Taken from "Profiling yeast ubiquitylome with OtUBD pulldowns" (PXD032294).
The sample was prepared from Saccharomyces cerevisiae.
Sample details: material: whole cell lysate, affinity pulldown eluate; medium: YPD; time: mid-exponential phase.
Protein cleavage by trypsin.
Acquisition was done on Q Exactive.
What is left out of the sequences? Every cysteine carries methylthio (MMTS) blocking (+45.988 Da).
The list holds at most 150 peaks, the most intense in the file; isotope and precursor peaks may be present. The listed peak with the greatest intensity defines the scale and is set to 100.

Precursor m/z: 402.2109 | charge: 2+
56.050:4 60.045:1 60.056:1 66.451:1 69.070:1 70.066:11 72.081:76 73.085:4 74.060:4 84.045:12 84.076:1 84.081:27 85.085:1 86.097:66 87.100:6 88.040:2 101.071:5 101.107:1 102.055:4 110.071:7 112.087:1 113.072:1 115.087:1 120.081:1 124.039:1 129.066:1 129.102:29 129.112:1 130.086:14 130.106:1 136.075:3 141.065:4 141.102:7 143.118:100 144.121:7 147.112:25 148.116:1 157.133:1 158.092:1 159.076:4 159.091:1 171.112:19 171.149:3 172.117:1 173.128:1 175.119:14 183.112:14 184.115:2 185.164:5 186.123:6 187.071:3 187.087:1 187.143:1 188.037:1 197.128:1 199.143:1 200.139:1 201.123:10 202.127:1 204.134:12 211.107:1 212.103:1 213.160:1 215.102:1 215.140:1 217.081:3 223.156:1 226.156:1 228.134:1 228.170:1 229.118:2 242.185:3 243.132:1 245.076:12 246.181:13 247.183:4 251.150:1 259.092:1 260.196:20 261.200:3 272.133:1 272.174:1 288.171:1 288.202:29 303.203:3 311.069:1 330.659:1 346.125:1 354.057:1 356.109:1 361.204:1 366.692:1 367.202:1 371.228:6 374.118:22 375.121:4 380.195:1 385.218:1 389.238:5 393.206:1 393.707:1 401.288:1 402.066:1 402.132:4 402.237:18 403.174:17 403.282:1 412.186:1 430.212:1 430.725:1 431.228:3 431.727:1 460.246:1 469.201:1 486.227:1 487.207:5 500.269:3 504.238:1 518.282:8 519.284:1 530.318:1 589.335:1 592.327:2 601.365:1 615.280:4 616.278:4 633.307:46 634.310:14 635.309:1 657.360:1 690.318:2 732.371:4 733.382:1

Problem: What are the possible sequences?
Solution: AVDEELK
Confidence in the match: 99%

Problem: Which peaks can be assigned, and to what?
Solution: 143.118 (a2), 72.081 (imm(V)), 86.097 (imm(L/I)), 633.307 (y5), 129.102 (y1-H2O), 84.081 (imm(K-NH3)), 147.112 (y1), 374.118 (int. DEE), 260.196 (y2), 171.112 (b2), 634.310 (y5 M+1), 130.086 (y1-NH3), 245.076 (int. DE), 84.045 (imm(E-H2O)), 518.282 (y4), 144.121 (a2 M+1), 87.100 (imm(L/I) M+1), 371.228 (y3-H2O), 389.238 (y3), 732.371 (y6), 616.278 (y5-NH3), 102.055 (imm(E)), 375.121 (int. DEE M+1), 73.085 (imm(V) M+1), 217.081 (int. DE-CO), 242.185 (y2-H2O), 500.269 (y4-H2O), 261.200 (y2 M+1), 88.040 (imm(D)), 130.106 (y1-H2O M+1), 635.309 (y5 M+2), 356.109 (int. DEE-H2O), 148.116 (y1 M+1), 215.102 (int. VD), 101.107 (imm(K)), 259.092 (int. EE), 172.117 (b2 M+1), 519.284 (y4 M+1), 243.132 (int. EL), 393.206 (precursor-H2O++), 366.692 (y6++), 85.085 (imm(K-NH3) M+1), 215.140 (int. EL-CO)

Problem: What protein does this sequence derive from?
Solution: FACT complex subunit SPT16 (SPT16, P32558), residues 205 to 211.

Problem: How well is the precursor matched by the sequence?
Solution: Calculation gives m/z 402.2109, hence an error of 0.0 ppm.